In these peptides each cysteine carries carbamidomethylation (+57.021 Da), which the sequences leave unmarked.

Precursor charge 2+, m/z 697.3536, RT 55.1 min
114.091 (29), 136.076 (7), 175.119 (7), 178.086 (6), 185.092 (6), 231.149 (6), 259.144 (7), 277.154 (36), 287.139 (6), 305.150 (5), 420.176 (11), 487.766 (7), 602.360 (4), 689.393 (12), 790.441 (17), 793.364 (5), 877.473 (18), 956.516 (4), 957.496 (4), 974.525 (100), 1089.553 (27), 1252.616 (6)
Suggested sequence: [Acetyl]-VYDPSTSTLNVR (99%)
Modifications: acetylation on the N-terminus
Precursor error: +3.0 ppm
Share of listed intensity explained: 93%
Observed mass: 1392.693 Da
Order taken from the database: T8-V11
Peak assignments:
114.091 29 a1
136.076 7 immonium Y
175.119 7 y1
178.086 6 unknown
185.092 6 int. PS
231.149 6 unknown
259.144 7 unknown
277.154 36 a2
287.139 6 b2-H2O
305.150 5 b2
420.176 11 b3
487.766 7 y9 2+
602.360 4 y5
689.393 12 y6
790.441 17 y7
793.364 5 unknown
877.473 18 y8
956.516 4 y9-H2O
957.496 4 y9-NH3
974.525 100 y9
1089.553 27 y10
1252.616 6 y11

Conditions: Sample origin: Homo sapiens. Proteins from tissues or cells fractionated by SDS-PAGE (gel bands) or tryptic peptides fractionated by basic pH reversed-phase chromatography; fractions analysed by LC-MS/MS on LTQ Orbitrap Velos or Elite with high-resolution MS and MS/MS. Enzyme: trypsin. Peptides were fragmented with HCD.